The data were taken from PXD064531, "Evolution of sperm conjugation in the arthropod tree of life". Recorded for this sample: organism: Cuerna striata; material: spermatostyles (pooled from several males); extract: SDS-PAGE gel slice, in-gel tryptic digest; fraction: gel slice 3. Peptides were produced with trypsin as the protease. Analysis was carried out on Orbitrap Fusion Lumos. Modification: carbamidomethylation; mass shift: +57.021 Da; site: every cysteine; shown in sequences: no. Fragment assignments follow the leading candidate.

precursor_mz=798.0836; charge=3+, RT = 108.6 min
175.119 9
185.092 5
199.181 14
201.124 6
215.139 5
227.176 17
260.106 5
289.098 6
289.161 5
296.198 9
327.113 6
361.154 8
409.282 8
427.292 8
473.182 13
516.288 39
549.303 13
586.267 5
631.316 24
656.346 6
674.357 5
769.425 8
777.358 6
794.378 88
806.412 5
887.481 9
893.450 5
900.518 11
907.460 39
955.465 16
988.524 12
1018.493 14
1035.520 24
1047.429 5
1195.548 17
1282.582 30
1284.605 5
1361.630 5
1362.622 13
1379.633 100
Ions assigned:
y1 +R	175.12
y2 +N	289.16
y4 +NI	516.29
y5 +D	631.32
y6 +Y	794.38
y7 +I	907.46
y8 +Q	1035.52
y9 +C	1195.55
y10 +S	1282.58
y11 +P	1379.63
b2 +LL	227.18
b4 +LS	427.29
b8	900.52
y6-NH3	777.36
y8-NH3	1018.49
y11-H2O	1361.63
b4-H2O	409.28
a2	199.18
internal PS	185.09
internal LS	201.12
internal LT	215.14
internal MQ	260.11
internal CQ	289.10
internal TMQ	361.15
internal PSCQ	473.18
internal PSCQI	586.27
Ranking: {"LLLSLTMQIPSCQIYDNINR": "firm"}
Modifications: only the fixed ones
Chemical formula: C104H174N28O32S2
Calculated mass: 2391.2290 Da
Mass error: -0.0 ppm
Matched intensity: 81%
Cleavages seen: 13 of 19
Measured neutral mass: 2391.229 Da